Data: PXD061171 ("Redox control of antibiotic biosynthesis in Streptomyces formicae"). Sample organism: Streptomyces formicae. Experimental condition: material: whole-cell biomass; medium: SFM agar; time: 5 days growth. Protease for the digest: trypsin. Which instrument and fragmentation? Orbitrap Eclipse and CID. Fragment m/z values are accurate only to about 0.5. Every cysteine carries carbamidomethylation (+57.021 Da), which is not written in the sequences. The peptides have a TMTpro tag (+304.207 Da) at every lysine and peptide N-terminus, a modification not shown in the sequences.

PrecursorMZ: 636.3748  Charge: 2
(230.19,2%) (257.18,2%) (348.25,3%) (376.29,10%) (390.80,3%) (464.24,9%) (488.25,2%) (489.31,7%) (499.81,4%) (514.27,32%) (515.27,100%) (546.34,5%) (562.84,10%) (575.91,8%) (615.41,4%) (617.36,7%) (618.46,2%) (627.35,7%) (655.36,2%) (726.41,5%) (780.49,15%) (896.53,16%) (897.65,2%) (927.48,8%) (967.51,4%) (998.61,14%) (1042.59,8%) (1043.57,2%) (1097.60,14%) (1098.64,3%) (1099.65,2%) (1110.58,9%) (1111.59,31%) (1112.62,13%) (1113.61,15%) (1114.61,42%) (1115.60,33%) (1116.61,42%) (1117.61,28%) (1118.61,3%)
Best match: AGLAYFAVR - 99%
Modifications: only the fixed ones | Explained intensity: 22% | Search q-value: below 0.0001 | Order taken from the database: G2-L3
Ions assigned: 655.36 (y5), 726.41 (y6), 896.53 (y8), 376.29 (b1), 546.34 (b3), 617.36 (b4), 780.49 (b5), 927.48 (b6), 998.61 (b7), 1097.60 (b8), 257.18 (y2-NH3), 348.25 (a1), 627.35 (parent-H2O²⁺), 618.46 (b4 isotope), 897.65 (y8 isotope), 1098.64 (b8 isotope)